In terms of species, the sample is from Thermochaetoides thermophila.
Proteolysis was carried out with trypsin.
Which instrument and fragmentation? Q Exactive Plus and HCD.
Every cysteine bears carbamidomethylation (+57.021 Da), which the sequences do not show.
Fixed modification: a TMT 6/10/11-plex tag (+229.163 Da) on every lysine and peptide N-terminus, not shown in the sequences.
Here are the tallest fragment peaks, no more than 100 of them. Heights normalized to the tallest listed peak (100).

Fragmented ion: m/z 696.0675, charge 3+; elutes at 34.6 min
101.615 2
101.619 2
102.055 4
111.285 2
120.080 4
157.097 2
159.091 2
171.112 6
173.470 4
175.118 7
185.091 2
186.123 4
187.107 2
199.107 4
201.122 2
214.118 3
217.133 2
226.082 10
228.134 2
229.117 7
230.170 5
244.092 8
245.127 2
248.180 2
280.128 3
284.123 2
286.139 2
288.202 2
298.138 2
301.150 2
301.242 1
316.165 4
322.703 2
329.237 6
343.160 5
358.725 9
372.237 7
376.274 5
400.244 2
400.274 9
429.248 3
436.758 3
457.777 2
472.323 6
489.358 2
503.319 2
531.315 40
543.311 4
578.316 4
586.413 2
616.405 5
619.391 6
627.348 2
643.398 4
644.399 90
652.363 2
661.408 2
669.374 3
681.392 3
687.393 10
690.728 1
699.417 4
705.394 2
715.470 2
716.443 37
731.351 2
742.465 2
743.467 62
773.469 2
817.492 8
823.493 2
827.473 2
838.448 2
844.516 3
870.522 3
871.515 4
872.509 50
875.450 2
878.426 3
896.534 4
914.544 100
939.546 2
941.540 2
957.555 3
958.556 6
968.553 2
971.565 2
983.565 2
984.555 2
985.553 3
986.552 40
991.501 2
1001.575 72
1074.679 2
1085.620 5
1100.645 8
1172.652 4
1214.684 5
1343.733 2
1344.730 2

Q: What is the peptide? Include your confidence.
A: VAMIVENVSPTPFALLR 99%

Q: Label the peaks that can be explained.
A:
immonium E 102.055
immonium F 120.080
SP-CO internal 157.097
PT-CO internal 171.112
y1 175.118
SP internal 185.091
NV-CO internal 186.123
VS internal 187.107
PT internal 199.107
VE-CO internal 201.122
NV internal 214.118
PF-CO internal 217.133
EN-H2O internal 226.082
VE internal 229.117
tag ion 230.170
EN internal 244.092
PF internal 245.127
SPT internal 286.139
y2 288.202
NVS internal 301.150
a1 301.242
PFA internal 316.165
b1 329.237
VEN internal 343.160
y6++ 358.725
y7-H2O++ 400.244
b2 400.274
PFAL internal 429.248
y8++ 457.777
y4 472.323
a3 503.319
b3 531.315
a4 616.405
y5 619.391
PTPFAL internal 627.348
b4 644.399
y6-NH3 699.417
a5 715.470
y6 716.443
b5 743.467
y7 817.492
a6 844.516
b6 872.509
y8-H2O 896.534
y8 914.544
a7 958.556
y9-H2O 983.565
y9-NH3 984.555
b7 986.552
y9 1001.575
b8 1085.620
y10 1100.645
b9 1172.652
y11 1214.684
y12 1343.733
y12 iso1 1344.730

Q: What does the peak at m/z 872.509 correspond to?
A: At m/z 872.509: b6, corresponding to the first 6 residues (VAMIVE), charge 1+.